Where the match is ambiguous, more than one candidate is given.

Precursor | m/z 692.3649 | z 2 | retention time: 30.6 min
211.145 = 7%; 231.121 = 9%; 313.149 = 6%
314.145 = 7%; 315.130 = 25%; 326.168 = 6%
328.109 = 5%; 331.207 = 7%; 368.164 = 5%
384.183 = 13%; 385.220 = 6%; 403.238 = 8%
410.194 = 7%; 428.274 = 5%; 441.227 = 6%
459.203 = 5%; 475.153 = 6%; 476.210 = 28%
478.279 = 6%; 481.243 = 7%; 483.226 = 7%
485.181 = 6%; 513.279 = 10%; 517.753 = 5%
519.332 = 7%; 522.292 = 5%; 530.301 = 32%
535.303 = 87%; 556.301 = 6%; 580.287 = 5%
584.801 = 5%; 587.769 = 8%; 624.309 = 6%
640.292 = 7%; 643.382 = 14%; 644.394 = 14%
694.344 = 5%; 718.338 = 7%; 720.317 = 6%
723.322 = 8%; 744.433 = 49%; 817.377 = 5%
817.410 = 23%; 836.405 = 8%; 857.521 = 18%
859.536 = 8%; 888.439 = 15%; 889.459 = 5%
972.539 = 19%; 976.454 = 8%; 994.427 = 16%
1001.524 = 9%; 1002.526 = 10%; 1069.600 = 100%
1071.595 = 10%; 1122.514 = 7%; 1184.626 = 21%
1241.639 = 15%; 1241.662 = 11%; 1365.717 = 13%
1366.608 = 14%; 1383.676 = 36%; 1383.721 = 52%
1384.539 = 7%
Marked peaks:
331.207 → y3
530.301 → y5
643.382 → y6
744.433 → y7
857.521 → y8
972.539 → y9
1069.600 → y10
535.303 → y10 2+
1184.626 → y11
1241.639 → y12
315.130 → b4
640.292 → b7
385.220 → y4-NH3
513.279 → y5-NH3
723.322 → b8-H2O
836.405 → b9-H2O
1383.721 → parent
326.168 → int. PDL
Top hit: AAGDPDLTIQAGVR, confident
Mods: none | Calculated mass: 1382.7154 Da | Precursor error: -0.1 ppm | Share of listed intensity explained: 53% | Cleavages seen: 9 of 13 | Source protein: Nickel-cobalt-cadmium resistance protein NccC (CCNA_02806, A0A0H3CA14) | Protein positions: 262-275 | Protein's organism: Caulobacter vibrioides
Probable second peptide in the scan: AAGGQIAVEIGEDR (2+), giving y4 476.210, y6 718.338, y8 888.439, y9 1001.524

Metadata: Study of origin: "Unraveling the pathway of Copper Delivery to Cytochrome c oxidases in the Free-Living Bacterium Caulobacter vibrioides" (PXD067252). The biological source of the sample is Caulobacter vibrioides NA1000. The sample: strain: NA1000; material: whole cells. The digesting enzyme was trypsin. Spectrometer: timsTOF Pro.